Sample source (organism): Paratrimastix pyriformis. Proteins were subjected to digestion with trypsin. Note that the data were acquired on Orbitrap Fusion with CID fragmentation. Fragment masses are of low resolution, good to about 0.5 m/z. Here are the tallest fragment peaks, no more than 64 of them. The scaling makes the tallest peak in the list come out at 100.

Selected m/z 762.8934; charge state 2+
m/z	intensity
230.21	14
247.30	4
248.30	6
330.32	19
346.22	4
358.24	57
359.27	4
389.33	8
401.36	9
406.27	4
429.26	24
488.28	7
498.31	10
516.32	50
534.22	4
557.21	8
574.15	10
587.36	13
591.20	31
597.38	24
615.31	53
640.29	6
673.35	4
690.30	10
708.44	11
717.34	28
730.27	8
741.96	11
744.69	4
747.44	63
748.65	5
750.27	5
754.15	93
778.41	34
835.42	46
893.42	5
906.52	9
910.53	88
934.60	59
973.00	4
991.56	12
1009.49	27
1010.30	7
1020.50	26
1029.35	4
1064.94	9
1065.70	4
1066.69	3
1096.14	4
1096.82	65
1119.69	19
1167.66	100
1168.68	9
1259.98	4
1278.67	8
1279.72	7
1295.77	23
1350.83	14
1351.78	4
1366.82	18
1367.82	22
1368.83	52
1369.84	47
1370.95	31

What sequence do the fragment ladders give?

Neutral precursor mass: 1523.772 Da, from m/z 762.8934 at charge 2+.

y ladder (C-terminus first), start = water + proton (19.018):
y? 406.27: +387.25 = unidentified residues
y? 534.22: +127.95 = Q
y? 591.20: +56.98 = G
y? 690.30: +99.10 = V
y? 747.44: +57.14 = G
y? 910.53: +163.09 = Y
y? 1009.49: +98.96 = V
y? 1096.82: +87.33 = S
y? 1167.66: +70.84 = A
Subtracting the last y ion from MH+: 357.12 = Q with the terminal +229.16

b-ion series, N-terminus onward, starting at 1.007 (a proton):
b1 358.24: +357.23 = Q with the terminal +229.16
b2 429.26: +71.02 = A
b3 516.32: +87.06 = S
b4 615.31: +98.99 = V
b5 778.41: +163.10 = Y
b6 835.42: +57.01 = G
b7 934.60: +99.18 = V
b8 991.56: +56.96 = G
b9 1119.69: +128.13 = Q
b11 1350.83: +231.14 = a mass that would fit A + C(+57.02)
From the final b ion to the full peptide (MH+, water subtracted): 155.94 = R

These steps get as far as [TMT6plex]-QASVYGVGQ[gap 231.14]R, leaving the gaps open.

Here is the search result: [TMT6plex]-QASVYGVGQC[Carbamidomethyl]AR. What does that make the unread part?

- C[Carbamidomethyl]A: calculated 231.068, observed 231.14
The whole peptide comes to 1523.772 Da, against 1523.772 measured.

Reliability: high
Identified fragments: 330.32: a1; 358.24: b1; 359.27: b1 M+1; 401.36: a2; 406.27: y3; 429.26: b2; 488.28: a3; 498.31: b3-H2O; 516.32: b3; 534.22: y4; 574.15: y5-NH3; 587.36: a4; 591.20: y5; 597.38: b4-H2O; 615.31: b4; 673.35: y6-NH3; 690.30: y6; 730.27: y7-NH3; 747.44: y7; 750.27: a5; 754.15: p-H2O++; 778.41: b5; 835.42: b6; 893.42: y8-NH3; 906.52: a7; 910.53: y8; 934.60: b7; 991.56: b8; 1009.49: y9; 1010.30: y9 M+1; 1096.82: y10; 1119.69: b9; 1167.66: y11; 1168.68: y11 M+1; 1350.83: b11; 1351.78: b11 M+1